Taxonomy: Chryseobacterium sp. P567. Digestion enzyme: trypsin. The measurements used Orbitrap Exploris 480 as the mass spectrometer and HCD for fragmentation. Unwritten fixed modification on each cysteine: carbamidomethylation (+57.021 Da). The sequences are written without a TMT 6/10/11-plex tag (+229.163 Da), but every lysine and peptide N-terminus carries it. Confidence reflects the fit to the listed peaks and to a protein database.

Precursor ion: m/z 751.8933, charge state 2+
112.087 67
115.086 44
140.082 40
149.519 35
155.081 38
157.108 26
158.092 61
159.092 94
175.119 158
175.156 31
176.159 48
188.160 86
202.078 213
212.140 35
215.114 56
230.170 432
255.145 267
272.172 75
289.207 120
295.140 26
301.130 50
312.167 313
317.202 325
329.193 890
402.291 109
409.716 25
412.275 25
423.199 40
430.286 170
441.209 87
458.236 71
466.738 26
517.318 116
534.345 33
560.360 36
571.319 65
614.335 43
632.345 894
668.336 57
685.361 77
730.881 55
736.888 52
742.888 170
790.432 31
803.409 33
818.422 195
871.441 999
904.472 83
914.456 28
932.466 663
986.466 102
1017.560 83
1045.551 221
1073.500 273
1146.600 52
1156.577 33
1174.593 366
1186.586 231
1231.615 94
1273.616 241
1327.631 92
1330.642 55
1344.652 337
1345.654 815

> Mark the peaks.
112.087 [imm. R-NH3], 155.081 [GP internal], 157.108 [y(1)-H2O], 158.092 [y(1)-NH3], 159.092 [imm. W], 175.119 [y(1)], 230.170 [cleaved tag], 255.145 [y(2)-NH3], 272.172 [y(2)], 289.207 [a(1)], 301.130 [WN internal], 312.167 [y(3)-NH3], 317.202 [b(1)], 329.193 [y(3)], 402.291 [a(2)], 412.275 [b(2)-H2O], 430.286 [b(2)], 441.209 [y(4)-NH3], 458.236 [y(4)], 517.318 [b(3)], 571.319 [y(5)], 614.335 [b(4)-H2O], 632.345 [b(4)], 668.336 [y(6)-NH3], 685.361 [y(6)], 742.888 [parent-H2O^2+], 790.432 [a(5)], 818.422 [b(5)], 871.441 [y(7)], 904.472 [a(6)], 914.456 [b(6)-H2O], 932.466 [b(6)], 986.466 [y(8)], 1017.560 [a(7)], 1045.551 [b(7)], 1073.500 [y(9)], 1146.600 [a(8)], 1156.577 [b(8)-H2O], 1174.593 [b(8)], 1186.586 [y(10)], 1231.615 [b(9)]

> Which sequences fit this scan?
SLSDWNIEGPR (very high, 99%)

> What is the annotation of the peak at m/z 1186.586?
The signal at m/z 1186.586 corresponds to y(10), namely the last 10 residues (LSDWNIEGPR), charge 1+.

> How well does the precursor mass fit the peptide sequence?
Referenced to the computed m/z of 751.8937, the error is -0.5 ppm.